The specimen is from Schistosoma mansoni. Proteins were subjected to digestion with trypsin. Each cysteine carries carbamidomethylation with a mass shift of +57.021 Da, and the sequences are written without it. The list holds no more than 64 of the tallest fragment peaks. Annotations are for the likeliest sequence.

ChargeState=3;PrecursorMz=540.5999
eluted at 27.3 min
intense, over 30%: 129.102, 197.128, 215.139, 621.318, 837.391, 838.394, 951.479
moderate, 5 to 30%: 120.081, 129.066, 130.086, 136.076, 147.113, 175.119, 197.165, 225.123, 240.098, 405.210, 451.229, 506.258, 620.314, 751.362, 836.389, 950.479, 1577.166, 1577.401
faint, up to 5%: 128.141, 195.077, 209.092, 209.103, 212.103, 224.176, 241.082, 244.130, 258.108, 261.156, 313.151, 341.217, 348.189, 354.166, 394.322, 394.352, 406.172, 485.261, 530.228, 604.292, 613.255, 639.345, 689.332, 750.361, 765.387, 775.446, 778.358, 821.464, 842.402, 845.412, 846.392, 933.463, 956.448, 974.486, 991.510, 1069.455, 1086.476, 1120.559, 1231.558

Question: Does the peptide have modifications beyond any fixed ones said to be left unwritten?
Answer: No, there is none to report.

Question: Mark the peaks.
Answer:
y(1) 147.11
y(2) 261.16
y(3) 348.19
y(4) 405.21
y(5) 506.26
y(7) 775.45
y(9) 991.51
y(10) 1120.56
y(12)++ 689.33
y(1)-H2O 129.10
y(1)-NH3 130.09
y(2)-NH3 244.13
y(9)-NH3 974.49
b(2)-H2O 225.12
b(3)-H2O 354.17
a(2) 215.14

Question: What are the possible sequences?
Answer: EIEQETDRITGSNK, 99%

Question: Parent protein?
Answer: dynamin GTPase (A0A3Q0KLH5), residues 102 to 115 (not unique: other genes encoding it, 1).

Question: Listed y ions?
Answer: y1, y2, y3, y4, y5, y7, y9, y10 and y12.

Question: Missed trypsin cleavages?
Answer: 1; cleavage was missed after R8.

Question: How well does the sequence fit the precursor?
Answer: Using the theoretical m/z of 540.6006, one obtains an error of -1.2 ppm.